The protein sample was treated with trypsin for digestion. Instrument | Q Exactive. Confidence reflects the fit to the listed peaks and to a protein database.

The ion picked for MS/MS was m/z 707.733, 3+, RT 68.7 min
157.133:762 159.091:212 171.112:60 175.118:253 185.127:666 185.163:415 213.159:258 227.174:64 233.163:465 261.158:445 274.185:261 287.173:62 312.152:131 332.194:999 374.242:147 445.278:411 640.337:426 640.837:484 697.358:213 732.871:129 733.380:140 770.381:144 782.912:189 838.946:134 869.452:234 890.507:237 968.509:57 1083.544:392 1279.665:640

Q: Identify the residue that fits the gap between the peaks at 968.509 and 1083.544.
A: Taking the difference yields 115.035, in agreement with aspartate (D), residue mass 115.027.

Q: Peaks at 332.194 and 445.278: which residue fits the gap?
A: A difference of 113.084 is observed; it matches leucine or isoleucine (L/I), residue mass 113.084.

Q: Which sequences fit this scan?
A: AIFLLVANPVDVVTYC(+57.02)AKK - 99%

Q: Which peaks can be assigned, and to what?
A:
y6	770.381
y7	869.452
y8	968.509
y9	1083.544
y11	1279.665
y11++	640.337
y12++	697.358
y13++	732.871
y15++	838.946
b2	185.127
b3	332.194
b4	445.278
a2	157.133
internal VA	171.112
internal LV-CO	185.163
internal LV	213.159
internal LL	227.174
internal IF-CO	233.163
internal IF	261.158
internal PVD	312.152
internal IFL	374.242
y11++ isotope	640.837

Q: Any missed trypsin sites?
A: The number of missed sites is 1: after K18.

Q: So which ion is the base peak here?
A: The ion at m/z 332.194 is b3, corresponding to the first 3 residues (AIF), charge 1+.

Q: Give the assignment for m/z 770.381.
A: At m/z 770.381: y6, corresponding to the last 6 residues (TYCAKK), charge 1+.